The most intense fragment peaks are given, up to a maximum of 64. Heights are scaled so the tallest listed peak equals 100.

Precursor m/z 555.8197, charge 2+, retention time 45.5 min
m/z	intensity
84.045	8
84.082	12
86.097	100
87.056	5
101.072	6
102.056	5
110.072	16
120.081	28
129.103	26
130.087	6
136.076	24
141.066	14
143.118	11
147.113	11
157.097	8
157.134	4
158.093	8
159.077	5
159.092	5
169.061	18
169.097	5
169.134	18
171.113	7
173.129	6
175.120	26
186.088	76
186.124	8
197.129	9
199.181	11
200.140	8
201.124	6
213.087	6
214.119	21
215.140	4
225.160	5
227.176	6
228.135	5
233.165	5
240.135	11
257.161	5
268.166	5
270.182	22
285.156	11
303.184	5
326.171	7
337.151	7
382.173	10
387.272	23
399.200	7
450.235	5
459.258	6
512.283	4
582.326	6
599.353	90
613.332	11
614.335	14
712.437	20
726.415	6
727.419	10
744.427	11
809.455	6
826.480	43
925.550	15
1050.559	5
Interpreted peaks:
immonium L/I: 86.097
immonium N: 87.056
a2: 158.093
b2-NH3: 169.061
y1: 175.120
b2: 186.088
int(NV-CO): 186.124
int(NI-CO): 200.140
int(PD): 213.087
int(NV): 214.119
int(NI): 228.135
a3: 257.161
b3: 285.156
int(IPD): 326.171
b4-NH3: 382.173
y3: 387.272
b4: 399.200
b5: 512.283
y5-NH3: 582.326
y5: 599.353
y6: 712.437
y7-NH3: 809.455
y7: 826.480
y8: 925.550
Peptide: ANVNIPDIVR
Certainty: 0.99
Modified residues: none
Elemental formula: C48H83N15O15
Calculated monoisotopic mass: 1109.6193 Da
Share of listed intensity explained: 58%
Order taken from the database: A1-N2, P6-D7, I8-V9

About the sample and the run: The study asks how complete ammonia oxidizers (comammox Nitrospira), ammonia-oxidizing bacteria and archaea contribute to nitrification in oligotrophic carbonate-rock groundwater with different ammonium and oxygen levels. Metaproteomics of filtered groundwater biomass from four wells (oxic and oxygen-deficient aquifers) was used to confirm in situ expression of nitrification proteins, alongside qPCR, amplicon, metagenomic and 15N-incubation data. Sample details: material: groundwater filter biomass (0.2 µm); setting: karstic carbonate rock aquifer groundwater; extract: phenol-chloroform protein extract, in-gel tryptic digest. The protein sample was treated with trypsin for digestion. Acquisition details: instrument Q Exactive HF, fragmentation HCD.